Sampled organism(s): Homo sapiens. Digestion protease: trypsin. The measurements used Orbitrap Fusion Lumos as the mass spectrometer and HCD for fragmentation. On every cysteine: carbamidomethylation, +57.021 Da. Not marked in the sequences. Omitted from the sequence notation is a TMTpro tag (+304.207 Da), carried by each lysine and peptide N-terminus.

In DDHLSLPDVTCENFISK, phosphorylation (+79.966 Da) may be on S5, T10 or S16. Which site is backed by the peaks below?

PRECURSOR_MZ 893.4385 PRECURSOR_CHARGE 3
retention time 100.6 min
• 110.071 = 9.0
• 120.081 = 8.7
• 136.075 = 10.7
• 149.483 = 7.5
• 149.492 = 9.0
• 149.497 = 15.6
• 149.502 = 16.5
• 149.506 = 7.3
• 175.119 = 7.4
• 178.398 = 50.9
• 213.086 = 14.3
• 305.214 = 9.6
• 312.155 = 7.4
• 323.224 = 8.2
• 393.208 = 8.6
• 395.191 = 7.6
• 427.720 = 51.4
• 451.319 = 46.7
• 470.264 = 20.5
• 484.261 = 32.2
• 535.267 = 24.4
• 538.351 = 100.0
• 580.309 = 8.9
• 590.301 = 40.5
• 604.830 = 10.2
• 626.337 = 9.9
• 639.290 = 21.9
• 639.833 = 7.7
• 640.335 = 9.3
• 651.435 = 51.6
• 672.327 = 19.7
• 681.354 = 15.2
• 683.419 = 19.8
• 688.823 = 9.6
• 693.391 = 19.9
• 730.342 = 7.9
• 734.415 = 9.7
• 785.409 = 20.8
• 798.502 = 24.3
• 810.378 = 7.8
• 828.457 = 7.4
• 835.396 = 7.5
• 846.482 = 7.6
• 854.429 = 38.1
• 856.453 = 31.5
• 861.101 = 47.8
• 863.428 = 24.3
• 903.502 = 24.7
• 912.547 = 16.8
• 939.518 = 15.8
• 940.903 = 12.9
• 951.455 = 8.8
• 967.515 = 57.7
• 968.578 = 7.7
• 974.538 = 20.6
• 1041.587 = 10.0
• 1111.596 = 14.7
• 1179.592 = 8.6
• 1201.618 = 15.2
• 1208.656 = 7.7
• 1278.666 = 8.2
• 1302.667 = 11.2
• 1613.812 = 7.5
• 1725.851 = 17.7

b8++ at 639.290, b9++ at 688.823 and y8 at 1302.667 will fit S5 but will not fit T10. Looking at y2 at 538.351, y3 at 651.435 and y4 at 798.502, the match is with S5, not with S16. site: S5 | peptide: DDHLS(ph)LPDVTCENFISK.

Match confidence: 99%
Fragment matches:
* 110.071 = H immonium
* 120.081 = F immonium
* 213.086 = internal PD
* 305.214 = whole tag
* 312.155 = internal PDV
* 393.208 = b4++
* 427.720 = b5-H3PO4++
* 451.319 = y1
* 484.261 = b6-H3PO4++
* 535.267 = b2
* 538.351 = y2
* 590.301 = b8-H3PO4++
* 639.290 = b8++
* 639.833 = b9-H3PO4++
* 640.335 = b9-H3PO4++ 13C
* 651.435 = y3
* 672.327 = b3
* 688.823 = b9++
* 730.342 = b10-H2O++
* 785.409 = b4
* 798.502 = y4
* 854.429 = b5-H3PO4
* 912.547 = y5
* 940.903 = b13++
* 967.515 = b6-H3PO4
* 1041.587 = y6
* 1179.592 = b8-H3PO4
* 1201.618 = y7
* 1278.666 = b9-H3PO4
* 1302.667 = y8
* 1613.812 = y11